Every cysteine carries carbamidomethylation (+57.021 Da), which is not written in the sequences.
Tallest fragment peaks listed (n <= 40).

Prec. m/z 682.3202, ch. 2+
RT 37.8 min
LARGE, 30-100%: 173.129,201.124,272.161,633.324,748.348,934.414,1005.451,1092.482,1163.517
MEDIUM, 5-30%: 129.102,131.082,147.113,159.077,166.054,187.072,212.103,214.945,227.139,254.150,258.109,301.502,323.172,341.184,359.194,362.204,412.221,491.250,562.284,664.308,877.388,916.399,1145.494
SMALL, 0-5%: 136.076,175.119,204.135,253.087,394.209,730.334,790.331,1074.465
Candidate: SLASAGEN(deam)AAEGTGK
Chance of being right: 99%
Lower-ranked matches: none found
Modifications: deamidation on N8
Molecular formula: C54H90N16O25
Calculated monoisotopic mass: 1362.6263 Da
Precursor mass error: -0.3 ppm
Explained intensity: 89%
Bond coverage: 12 of 14
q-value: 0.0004
Protein: protein-serine/threonine phosphatase (PPM1G, A0A8V0Y864)
Location: 147-161
Taxon: Gallus gallus
Measured neutral mass: 1362.626 Da
Fragment ions: 129.102 -> y1-H2O+; 131.082 -> int. AS-CO; 147.113 -> y1+; 159.077 -> int. AS; 173.129 -> a2+; 187.072 -> int. GE; 201.124 -> b2+; 204.135 -> y2+; 254.150 -> b3-H2O+; 258.109 -> int. AGE; 272.161 -> b3+; 341.184 -> b4-H2O+; 359.194 -> b4+; 362.204 -> y4+; 412.221 -> b5-H2O+; 491.250 -> y5+; 562.284 -> y6+; 633.324 -> y7+; 730.334 -> y8-H2O+; 748.348 -> y8+; 877.388 -> y9+; 916.399 -> y10-H2O+; 934.414 -> y10+; 1005.451 -> y11+; 1074.465 -> y12-H2O+; 1092.482 -> y12+; 1163.517 -> y13+

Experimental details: Recorded for this sample: organism: Gallus gallus; fraction: high-pH fraction 7. The peptides come from proteins digested with trypsin. Run on Q Exactive, fragmented with HCD.